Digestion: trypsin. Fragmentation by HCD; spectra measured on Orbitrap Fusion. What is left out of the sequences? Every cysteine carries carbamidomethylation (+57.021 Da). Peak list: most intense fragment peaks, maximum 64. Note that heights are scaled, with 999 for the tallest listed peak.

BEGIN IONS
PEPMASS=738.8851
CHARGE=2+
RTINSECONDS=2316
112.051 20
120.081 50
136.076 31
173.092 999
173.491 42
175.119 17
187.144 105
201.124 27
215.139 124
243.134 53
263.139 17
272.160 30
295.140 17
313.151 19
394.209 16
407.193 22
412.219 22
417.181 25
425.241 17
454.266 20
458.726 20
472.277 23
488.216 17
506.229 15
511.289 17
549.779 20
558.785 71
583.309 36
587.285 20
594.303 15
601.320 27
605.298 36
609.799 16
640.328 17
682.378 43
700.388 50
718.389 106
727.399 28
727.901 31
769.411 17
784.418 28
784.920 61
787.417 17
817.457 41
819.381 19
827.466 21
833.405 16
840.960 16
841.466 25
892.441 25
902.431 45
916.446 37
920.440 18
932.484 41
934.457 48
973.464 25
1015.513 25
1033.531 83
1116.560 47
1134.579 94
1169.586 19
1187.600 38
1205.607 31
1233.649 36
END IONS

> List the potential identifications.
TLSGLEVSM[Oxidation]VTAVPG 0.99

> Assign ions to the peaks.
173.092 (y2); 215.139 (b2); 187.144 (a2); 1134.579 (b11); 1033.531 (b10); 243.134 (internal LE); 700.388 (b7); 934.457 (b9); 1116.560 (b11-H2O); 682.378 (b7-H2O); 1187.600 (b12-H2O); 916.446 (b9-H2O); 583.309 (b6-H2O); 1205.607 (b12); 272.160 (y3); 601.320 (b6); 201.124 (internal LS); 1015.513 (b10-H2O); 472.277 (b5); 454.266 (b5-H2O); 787.417 (b8); 769.411 (b8-H2O)

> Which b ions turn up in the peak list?
b2, b5, b6, b7, b8, b9, b10, b11 and b12.

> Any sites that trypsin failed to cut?
None.